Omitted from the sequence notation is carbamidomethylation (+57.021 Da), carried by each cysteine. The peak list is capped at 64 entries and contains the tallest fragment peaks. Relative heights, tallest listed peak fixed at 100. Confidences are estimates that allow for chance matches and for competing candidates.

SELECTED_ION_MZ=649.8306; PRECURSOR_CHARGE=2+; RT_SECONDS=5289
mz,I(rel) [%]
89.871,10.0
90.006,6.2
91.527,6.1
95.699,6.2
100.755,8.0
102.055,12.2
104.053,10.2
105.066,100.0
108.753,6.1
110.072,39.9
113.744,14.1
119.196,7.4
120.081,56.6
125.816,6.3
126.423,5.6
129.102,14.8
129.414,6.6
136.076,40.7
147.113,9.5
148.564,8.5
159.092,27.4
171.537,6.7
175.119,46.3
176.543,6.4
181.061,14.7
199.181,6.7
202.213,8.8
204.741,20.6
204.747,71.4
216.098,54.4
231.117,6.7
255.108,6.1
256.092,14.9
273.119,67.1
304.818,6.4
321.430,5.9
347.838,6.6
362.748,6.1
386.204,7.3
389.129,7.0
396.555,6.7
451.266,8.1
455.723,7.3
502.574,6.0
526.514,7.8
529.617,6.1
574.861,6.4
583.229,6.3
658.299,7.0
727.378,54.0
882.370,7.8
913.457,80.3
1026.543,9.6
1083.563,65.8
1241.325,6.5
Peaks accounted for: {"y1 +R": 175.12, "y3 +LY": 451.27, "y5 +FE": 727.38, "y6 +W": 913.46, "y7 +L": 1026.54, "y8 +G": 1083.56, "b2 +SQ": 216.10, "b3 +G": 273.12, "b4 +L": 386.20, "b3-18": 255.11, "b3-17": 256.09, "imm E": 102.06, "imm F": 120.08, "imm Y": 136.08, "imm W": 159.09}
Plausible peptides: {"SQGLWFELYR": "99%"}
Mods: none
Precursor mass error: +0.9 ppm
Explained intensity: 52%
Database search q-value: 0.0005
Precursor neutral mass: 1297.647 Da
Peptide ends: one end was not made by the enzyme

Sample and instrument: The proteins were cleaved with trypsin. Analysis was carried out on Q Exactive.